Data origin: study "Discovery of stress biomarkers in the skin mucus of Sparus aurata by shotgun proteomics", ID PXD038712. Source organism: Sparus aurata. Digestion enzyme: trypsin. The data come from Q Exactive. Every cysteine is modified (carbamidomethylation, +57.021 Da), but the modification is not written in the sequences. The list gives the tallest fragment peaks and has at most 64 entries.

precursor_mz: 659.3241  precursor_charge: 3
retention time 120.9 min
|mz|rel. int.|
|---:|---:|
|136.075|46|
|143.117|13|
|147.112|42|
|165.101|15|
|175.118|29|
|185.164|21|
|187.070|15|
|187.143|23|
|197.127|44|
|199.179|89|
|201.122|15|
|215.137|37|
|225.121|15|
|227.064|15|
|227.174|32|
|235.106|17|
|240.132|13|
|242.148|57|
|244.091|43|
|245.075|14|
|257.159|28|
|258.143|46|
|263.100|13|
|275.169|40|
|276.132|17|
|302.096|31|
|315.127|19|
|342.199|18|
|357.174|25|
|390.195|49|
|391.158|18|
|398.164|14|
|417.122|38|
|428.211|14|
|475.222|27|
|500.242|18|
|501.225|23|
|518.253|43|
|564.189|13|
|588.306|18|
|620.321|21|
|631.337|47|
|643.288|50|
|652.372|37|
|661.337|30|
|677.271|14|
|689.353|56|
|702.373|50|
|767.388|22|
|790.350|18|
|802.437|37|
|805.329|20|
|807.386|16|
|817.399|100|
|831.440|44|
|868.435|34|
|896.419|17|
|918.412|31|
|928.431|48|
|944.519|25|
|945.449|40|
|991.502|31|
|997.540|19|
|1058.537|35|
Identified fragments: 147.11 = y(1) +K, 275.17 = y(2) +Q, 390.20 = y(3) +D, 518.25 = y(4) +Q, 631.34 = y(5) +L, 702.37 = y(6) +A, 817.40 = y(7) +D, 945.45 = y(8) +Q, 1058.54 = y(9) +L, 227.17 = b(2) +LL, 342.20 = b(3) +D, 643.29 = b(6) +GED, 790.35 = b(7) +F, 918.41 = b(8) +Q, 257.16 = y(2)-H2O, 258.14 = y(2)-NH3, 500.24 = y(4)-H2O, 501.23 = y(4)-NH3, 928.43 = y(8)-NH3, 199.18 = a(2), 187.07 = internal GE, 227.06 = internal ED-H2O, 235.11 = internal DF-CO, 242.15 = internal QL, 244.09 = internal QD, 245.08 = internal ED, 263.10 = internal DF, 276.13 = internal FQ, 302.10 = internal DGE, 315.13 = internal QDA, 357.17 = internal LQD, 391.16 = internal DFQ, 417.12 = internal DGED, 428.21 = internal LQDA
Rank 1: LLDGEDFQLQDALQDQK
Conf.: 99%
Calculated monoisotopic mass: 1974.9535 Da; Mass error: -1.5 ppm; Explained intensity: 61%; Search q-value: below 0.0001; From protein: Keratin 18a, tandem duplicate 1 (LOC115585319, A0A671U6B7); Protein positions: 384-400; Organism: Sparus aurata; Precursor neutral mass: 1974.950 Da